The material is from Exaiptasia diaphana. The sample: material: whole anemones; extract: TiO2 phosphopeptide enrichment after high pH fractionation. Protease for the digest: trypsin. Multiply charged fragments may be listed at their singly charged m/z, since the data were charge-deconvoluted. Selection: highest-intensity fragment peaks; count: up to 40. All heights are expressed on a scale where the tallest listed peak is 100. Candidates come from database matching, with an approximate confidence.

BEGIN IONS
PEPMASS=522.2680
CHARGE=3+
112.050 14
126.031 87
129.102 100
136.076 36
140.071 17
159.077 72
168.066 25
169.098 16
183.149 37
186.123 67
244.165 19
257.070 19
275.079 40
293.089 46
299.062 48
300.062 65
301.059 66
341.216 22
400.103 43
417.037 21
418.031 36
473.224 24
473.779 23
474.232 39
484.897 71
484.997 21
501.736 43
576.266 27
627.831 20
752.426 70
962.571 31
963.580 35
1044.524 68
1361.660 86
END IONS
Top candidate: no confident match
Measured neutral mass: 1563.782 Da